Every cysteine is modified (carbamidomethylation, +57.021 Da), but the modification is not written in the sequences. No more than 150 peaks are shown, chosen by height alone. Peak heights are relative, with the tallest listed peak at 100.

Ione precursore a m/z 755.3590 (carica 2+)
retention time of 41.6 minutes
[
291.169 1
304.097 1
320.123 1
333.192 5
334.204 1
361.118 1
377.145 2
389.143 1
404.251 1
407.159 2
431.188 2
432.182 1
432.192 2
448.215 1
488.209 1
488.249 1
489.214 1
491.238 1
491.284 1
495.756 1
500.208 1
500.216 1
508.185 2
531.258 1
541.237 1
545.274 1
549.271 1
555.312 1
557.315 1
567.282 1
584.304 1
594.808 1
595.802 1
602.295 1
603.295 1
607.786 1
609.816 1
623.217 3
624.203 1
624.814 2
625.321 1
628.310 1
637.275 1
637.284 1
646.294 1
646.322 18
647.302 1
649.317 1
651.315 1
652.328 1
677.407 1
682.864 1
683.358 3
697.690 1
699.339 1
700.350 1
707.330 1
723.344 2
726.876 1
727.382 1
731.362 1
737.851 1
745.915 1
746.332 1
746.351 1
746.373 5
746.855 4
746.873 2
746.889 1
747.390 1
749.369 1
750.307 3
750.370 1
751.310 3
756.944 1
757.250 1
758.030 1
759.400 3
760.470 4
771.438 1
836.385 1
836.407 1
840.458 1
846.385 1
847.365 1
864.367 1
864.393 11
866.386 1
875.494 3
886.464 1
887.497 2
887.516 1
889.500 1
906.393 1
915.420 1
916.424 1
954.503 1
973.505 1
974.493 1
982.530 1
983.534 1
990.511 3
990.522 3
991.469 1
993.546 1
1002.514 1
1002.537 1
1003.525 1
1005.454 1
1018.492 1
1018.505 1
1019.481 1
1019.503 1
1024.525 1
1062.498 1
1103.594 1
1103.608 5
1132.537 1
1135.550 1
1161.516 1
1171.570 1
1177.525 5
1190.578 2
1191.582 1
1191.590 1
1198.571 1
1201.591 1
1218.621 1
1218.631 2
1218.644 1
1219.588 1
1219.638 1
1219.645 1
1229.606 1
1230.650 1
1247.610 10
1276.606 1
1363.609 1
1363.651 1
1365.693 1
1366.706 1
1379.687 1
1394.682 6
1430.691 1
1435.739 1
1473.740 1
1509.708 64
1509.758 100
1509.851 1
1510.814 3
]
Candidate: DFGGMDKIPTDWK [very strong, 99%]
Molecular formula: C68H100N16O21S
Monoisotopic mass: 1508.6970 Da
Precursor error: +4.3 ppm
Intensity explained: 42%
Bond coverage: 12 of 12
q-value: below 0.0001
Measured neutral mass: 1508.703 Da
Stretches of unproven order: none
Matched peaks:
m/z 1509.71: prec
m/z 646.32: y5
m/z 864.39: b8
m/z 1247.61: y11
m/z 1394.68: y12
m/z 333.19: y2
m/z 1177.53: b11
m/z 746.86: prec-NH3++
m/z 623.22: b6
m/z 759.40: y6
m/z 377.15: b4
m/z 887.50: y7
m/z 508.19: b5
m/z 431.19: y3-NH3
m/z 432.19: int GMDK
m/z 1190.58: y10
m/z 628.31: y5-H2O
m/z 1191.58: y10 isotope
m/z 746.35: prec-H2O++
m/z 1002.54: y8
m/z 1062.50: b10
m/z 846.39: b8-H2O
m/z 1191.59: y10 isotope
m/z 448.22: y3
m/z 1229.61: y11-H2O
m/z 500.22: int PTDW
m/z 567.28: y9++
m/z 847.37: b8-NH3
m/z 361.12: int GGMD
m/z 549.27: y4
m/z 595.80: y10++
m/z 304.10: int GMD
m/z 1363.61: b12
m/z 320.12: b3
m/z 531.26: y4-H2O

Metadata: The sample derives from Chryseobacterium nematophagum. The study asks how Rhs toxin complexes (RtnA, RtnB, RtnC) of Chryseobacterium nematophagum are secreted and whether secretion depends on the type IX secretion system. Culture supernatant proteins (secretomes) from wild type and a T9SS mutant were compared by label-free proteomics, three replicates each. Sample details: material: culture supernatant (secreted proteins); genotype: wild type; time: overnight culture; extract: TCA precipitation. Protease used: trypsin. Instrument of acquisition: timsTOF HT.